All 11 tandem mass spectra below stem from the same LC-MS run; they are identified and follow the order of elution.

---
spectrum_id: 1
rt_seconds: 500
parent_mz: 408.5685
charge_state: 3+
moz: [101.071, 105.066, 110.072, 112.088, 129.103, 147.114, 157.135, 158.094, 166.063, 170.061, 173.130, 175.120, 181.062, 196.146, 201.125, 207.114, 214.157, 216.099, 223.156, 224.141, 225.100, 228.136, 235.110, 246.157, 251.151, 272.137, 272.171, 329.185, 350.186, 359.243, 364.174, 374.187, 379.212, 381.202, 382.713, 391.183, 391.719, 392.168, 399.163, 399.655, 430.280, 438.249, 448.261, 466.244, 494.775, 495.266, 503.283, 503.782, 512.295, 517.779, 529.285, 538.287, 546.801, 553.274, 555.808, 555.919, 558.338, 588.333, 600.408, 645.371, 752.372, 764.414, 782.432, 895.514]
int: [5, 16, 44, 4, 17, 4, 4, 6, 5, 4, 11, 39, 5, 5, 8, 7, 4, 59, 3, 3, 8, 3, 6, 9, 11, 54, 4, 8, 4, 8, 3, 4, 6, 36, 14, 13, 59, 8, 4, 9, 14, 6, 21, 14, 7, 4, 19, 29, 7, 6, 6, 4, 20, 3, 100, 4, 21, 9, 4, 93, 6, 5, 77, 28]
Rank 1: ISQIHSQAIAR - 99%
Peak assignments:
Q immonium: 101.071
H immonium: 110.072
R-NH3 immonium: 112.088
y1-NH3: 158.094
a2: 173.130
y1: 175.120
b2: 201.125
int. SQ: 216.099
int. IH-CO: 223.156
int. HS: 225.100
y2: 246.157
int. IH: 251.151
b3: 329.185
y3: 359.243
int. QIH: 379.212
y7-H2O^2+: 382.713
y7^2+: 391.719
y4: 430.280
y8^2+: 448.261
int. SQIH: 466.244
y9-H2O^2+: 503.283
y9-NH3^2+: 503.782
y9^2+: 512.295
y10-H2O^2+: 546.801
y10^2+: 555.808
y5: 558.338
y6: 645.371
y7-H2O: 764.414
y7: 782.432
y8: 895.514

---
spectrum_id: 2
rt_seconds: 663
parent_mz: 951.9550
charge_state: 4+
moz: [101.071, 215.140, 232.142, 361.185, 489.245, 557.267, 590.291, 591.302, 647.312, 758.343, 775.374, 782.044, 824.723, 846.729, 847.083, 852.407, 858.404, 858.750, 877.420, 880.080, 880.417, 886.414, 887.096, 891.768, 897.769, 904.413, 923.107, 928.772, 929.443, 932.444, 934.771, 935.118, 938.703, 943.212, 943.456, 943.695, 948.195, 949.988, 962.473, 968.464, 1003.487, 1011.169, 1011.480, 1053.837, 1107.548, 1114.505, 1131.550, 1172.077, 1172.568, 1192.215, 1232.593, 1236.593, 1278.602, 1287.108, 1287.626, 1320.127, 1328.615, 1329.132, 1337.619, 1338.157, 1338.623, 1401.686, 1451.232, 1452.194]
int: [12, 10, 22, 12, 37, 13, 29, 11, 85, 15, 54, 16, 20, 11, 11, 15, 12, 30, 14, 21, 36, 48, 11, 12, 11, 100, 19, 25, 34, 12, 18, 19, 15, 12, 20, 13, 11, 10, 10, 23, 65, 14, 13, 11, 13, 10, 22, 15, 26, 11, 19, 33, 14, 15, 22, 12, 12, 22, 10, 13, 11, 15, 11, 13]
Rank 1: ELGGNGRKEAGQAQMNKGAGTSAEETTQVEQGTGAEGR - 90%
Peak assignments:
Q immonium: 101.071
a2: 215.140
y2: 232.142
y3: 361.185
y5: 489.245
y11-H2O^2+: 557.267
y6: 590.291
y7: 647.312
y8-NH3: 758.343
y8: 775.374
b25^3+: 824.723
b26^3+: 858.404
y9-H2O: 886.414
y9: 904.413
b28^3+: 934.771
y10: 1003.487
b23^2+: 1107.548
y11-NH3: 1114.505
y11: 1131.550
b24^2+: 1172.077
y12: 1232.593
b25^2+: 1236.593
b26-NH3^2+: 1278.602
b26^2+: 1287.108
b27-H2O^2+: 1328.615
b27-NH3^2+: 1329.132
b27^2+: 1337.619
b28^2+: 1401.686

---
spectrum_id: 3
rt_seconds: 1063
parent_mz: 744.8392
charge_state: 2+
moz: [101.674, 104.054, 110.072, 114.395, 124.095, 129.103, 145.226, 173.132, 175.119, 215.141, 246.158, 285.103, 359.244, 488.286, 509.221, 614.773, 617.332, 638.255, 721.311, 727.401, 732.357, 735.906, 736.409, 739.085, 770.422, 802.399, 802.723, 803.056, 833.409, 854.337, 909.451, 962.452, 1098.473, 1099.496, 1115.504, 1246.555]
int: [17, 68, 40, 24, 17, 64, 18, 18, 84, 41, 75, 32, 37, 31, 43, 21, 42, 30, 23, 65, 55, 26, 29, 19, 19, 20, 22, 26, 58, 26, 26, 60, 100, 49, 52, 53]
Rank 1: ELM(+15.99)HETDEEIAR - 98%
Peak assignments:
M immonium: 104.054
H immonium: 110.072
y1: 175.119
a2: 215.141
y2: 246.158
int. M(+15.99)H: 285.103
y3: 359.244
y4: 488.286
b4-H2O: 509.221
y10-H2O^2+: 614.773
y5: 617.332
y6: 732.357
y7: 833.409
b7-H2O: 854.337
y8: 962.452
y9: 1099.496
y10: 1246.555

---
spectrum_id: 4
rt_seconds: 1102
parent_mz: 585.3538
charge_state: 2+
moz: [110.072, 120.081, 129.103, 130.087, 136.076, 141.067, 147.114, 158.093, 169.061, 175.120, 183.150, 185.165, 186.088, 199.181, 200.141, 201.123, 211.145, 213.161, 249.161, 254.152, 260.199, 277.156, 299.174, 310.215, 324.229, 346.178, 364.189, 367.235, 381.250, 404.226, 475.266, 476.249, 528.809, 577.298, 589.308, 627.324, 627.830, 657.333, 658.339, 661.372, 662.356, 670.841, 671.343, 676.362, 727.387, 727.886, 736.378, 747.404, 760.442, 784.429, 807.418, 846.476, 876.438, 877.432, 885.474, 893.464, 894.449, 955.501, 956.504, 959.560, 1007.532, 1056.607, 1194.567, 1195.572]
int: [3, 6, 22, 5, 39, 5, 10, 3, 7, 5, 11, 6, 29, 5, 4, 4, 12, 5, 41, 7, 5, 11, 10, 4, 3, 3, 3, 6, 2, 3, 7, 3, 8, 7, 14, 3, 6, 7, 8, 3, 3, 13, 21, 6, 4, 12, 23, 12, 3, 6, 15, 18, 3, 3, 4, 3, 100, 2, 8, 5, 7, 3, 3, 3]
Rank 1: IPIVAVTGTNGK - 99%
Peak assignments:
y1-H2O: 129.103
y1-NH3: 130.087
y1: 147.114
a2: 183.150
b2: 211.145
b3: 324.229
y5: 476.249
y11^2+: 528.809
y6: 577.298
y7: 676.362
y8: 747.404
y9: 846.476
y10: 959.560
y11: 1056.607
Likely also present: YLSAFNAQTR, charge 2, m/z 585.80; its peaks: y1 175.120, b2 277.156, b3 364.189, y3 404.226, y4 475.266, y5 589.308, y6 736.378, y7 807.418, y8 894.449, y9 1007.532

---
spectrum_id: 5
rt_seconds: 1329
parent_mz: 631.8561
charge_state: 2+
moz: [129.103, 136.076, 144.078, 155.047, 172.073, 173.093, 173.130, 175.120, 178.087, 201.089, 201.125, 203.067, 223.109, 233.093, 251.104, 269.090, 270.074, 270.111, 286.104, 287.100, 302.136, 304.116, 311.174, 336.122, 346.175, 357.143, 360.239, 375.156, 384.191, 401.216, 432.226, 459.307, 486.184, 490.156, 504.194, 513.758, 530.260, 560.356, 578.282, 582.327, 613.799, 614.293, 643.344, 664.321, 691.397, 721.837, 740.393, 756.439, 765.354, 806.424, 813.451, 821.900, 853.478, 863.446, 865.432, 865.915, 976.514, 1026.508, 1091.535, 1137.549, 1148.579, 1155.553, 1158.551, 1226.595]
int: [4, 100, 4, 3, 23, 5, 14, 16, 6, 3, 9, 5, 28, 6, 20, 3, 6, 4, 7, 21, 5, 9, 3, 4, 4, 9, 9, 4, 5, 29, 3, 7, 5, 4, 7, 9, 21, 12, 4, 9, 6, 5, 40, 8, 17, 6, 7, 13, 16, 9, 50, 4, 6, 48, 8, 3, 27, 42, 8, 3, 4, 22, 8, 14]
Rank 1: VPNVIHMPLSR - 90%
Peak assignments:
y1: 175.120
b3: 311.174
y10^2+: 582.327
y6: 740.393
y7: 853.478
Likely also present: YSISDTAEYGDMTVGKR, charge 3, m/z 631.63; its peaks: b2 251.104, y3 360.239, y4 459.307, y5 560.356, y6 691.397, y7 806.424, y8 863.446, y9 1026.508, y10 1155.553, y11 1226.595

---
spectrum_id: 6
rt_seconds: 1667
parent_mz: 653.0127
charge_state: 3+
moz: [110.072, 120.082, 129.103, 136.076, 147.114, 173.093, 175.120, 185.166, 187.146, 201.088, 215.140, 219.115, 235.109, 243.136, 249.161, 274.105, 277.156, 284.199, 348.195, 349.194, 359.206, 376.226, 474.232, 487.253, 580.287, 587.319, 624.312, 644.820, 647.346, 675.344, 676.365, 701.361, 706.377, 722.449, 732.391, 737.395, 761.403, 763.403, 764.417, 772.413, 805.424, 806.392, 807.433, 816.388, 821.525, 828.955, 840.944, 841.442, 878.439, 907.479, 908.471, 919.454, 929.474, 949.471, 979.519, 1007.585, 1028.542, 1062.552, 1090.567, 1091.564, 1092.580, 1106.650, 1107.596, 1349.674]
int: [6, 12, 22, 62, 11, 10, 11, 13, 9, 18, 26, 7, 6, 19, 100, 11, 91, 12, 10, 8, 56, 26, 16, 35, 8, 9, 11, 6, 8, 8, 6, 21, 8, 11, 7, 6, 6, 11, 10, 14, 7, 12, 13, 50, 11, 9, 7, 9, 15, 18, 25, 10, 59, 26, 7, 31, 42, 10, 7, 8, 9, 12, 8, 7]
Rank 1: LYAFINQQEILHPNEK - 99%
Peak assignments:
H immonium: 110.072
F immonium: 120.082
y1-H2O: 129.103
Y immonium: 136.076
y1: 147.114
a2: 249.161
b2: 277.156
b3: 348.195
y4: 487.253
y5: 624.312
prec-NH3^3+: 647.346
y11^2+: 675.344
y6: 737.395
y13^2+: 805.424
y14^2+: 840.944
b14^2+: 841.442
y8: 979.519
y9-NH3: 1090.567
y9-NH3 isotope: 1091.564
y9: 1107.596
y11: 1349.674
Likely also present: ELIADSVEVMAK, charge 2, m/z 652.85; its peaks: b2 243.136, y3 349.194, y7 763.403, y8 878.439, y9 949.471, y10 1062.552

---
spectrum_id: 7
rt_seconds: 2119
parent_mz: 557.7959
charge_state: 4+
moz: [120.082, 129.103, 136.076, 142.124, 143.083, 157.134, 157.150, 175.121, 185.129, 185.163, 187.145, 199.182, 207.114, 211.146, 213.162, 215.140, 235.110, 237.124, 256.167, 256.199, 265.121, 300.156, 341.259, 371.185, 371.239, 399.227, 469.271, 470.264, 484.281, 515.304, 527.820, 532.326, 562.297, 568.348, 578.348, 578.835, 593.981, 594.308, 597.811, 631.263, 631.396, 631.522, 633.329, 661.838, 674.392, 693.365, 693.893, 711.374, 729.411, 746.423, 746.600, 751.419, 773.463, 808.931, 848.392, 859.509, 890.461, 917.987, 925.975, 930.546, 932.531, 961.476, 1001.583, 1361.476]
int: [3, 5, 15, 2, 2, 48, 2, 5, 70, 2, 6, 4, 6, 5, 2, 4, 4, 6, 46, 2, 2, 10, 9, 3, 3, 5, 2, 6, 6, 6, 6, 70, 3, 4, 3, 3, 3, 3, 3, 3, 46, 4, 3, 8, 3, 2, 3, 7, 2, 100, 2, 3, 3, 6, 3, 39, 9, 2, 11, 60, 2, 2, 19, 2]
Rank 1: ITYAYDDDELKKVLETVGR - 90%
Peak assignments:
Y immonium: 136.076
y1: 175.121
a2: 187.145
b2: 215.140
y15^3+: 593.981
b5-H2O: 594.308
b16^3+: 633.329
y6: 674.392
y12^2+: 693.893
y13^2+: 751.419
y7: 773.463
y14^2+: 808.931
y15^2+: 890.461
y16^2+: 925.975
Likely also present: LAAIDVPFLR, charge 2, m/z 557.84; its peaks: b2 185.129, b3 256.167, b5 484.281, y4 532.326, y5 631.396, y6 746.423, y7 859.509, y8 930.546, y9 1001.583

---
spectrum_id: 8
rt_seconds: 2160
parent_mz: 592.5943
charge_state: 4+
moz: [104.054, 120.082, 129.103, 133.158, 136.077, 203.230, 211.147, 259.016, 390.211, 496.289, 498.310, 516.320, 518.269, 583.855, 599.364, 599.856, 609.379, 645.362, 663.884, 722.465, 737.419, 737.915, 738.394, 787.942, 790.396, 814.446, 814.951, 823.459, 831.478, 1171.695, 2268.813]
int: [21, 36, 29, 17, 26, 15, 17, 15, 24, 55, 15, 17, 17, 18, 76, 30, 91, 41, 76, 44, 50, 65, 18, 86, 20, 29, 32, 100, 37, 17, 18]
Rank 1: RLPELLATFEQSGRPAVLLTR - 90%
Peak assignments:
F immonium: 120.082
int. LP: 211.147
b4: 496.289
y11^2+: 599.364
b5: 609.379
y12^2+: 663.884
b6: 722.465
y13^2+: 737.419
y13^2+ isotope: 737.915
y14^2+: 787.942
y15-H2O^2+: 814.446
y15-NH3^2+: 814.951
y15^2+: 823.459

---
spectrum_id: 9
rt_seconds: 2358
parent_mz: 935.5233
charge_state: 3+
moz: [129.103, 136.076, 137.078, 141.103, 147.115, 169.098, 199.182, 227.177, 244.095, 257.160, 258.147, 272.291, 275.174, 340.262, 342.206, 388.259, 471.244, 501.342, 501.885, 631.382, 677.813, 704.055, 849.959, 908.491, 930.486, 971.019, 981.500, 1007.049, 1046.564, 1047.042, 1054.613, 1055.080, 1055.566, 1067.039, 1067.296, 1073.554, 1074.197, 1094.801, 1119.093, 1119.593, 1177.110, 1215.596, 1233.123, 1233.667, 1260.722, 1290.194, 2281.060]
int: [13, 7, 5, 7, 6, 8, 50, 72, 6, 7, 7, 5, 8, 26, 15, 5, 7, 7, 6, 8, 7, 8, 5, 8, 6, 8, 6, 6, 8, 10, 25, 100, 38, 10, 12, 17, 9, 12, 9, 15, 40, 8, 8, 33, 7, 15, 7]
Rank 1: LLLLDEPAAGLNQDEKNQLVELIQK - 90%
Peak assignments:
y1-H2O: 129.103
y1: 147.115
a2: 199.182
b2: 227.177
y2-H2O: 257.160
y2-NH3: 258.147
y2: 275.174
b3: 340.262
int. LLD: 342.206
y3: 388.259
y4: 501.342
y14^2+: 849.959
y20^2+: 1119.093
y20^2+ isotope: 1119.593

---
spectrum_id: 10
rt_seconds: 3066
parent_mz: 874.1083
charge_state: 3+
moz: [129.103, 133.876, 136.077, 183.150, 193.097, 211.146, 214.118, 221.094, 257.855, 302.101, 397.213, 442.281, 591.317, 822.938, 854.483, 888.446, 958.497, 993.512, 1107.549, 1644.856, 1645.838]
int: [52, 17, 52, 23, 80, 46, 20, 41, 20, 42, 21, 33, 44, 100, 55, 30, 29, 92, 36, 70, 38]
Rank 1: GYADDLPLMPWLEDKVWPFEAK - 90%
Peak assignments:
y1-H2O: 129.103
Y immonium: 136.077
int. LP-CO: 183.150
a2: 193.097
int. LP: 211.146
b2: 221.094
int. ADD: 302.101
y5: 591.317
y13^2+: 822.938
y14^2+: 888.446
y16^2+: 993.512
y18^2+: 1107.549
y13: 1644.856

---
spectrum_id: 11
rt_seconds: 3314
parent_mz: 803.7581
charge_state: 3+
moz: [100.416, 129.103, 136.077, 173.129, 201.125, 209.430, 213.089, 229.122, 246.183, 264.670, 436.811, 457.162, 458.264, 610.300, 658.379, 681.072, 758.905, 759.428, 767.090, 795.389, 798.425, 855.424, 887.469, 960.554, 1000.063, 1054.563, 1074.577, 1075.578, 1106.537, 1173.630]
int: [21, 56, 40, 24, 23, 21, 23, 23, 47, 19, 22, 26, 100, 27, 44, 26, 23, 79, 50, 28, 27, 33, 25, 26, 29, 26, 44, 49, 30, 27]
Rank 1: GGSSGELATIYSIVDSLTSLPDVK - 90%
Peak assignments:
y1-H2O: 129.103
Y immonium: 136.077
int. SI-CO: 173.129
int. SI: 201.125
int. PD: 213.089
y2: 246.183
y4: 458.264
y6: 658.379
y7: 759.428
b10-H2O: 855.424
y10: 1074.577
y10 isotope: 1075.578
y11: 1173.630

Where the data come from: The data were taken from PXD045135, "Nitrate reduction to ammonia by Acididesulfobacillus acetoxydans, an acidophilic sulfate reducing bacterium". The biological source of the sample is Acididesulfobacillus acetoxydans. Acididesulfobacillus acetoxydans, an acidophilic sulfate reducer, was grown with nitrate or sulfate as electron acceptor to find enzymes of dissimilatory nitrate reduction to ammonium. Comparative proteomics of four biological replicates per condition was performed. Cells sonicated, proteins reduced, alkylated, captured by protein aggregation capture, trypsin digested, C8 cleanup; nanoLC EASY-nLC1000 C18 50 min gradient, Orbitrap Exploris 480 DDA, MaxQuant LFQ. The proteins had been digested by trypsin. MS2 spectra: HCD, acquired on Orbitrap Exploris 480.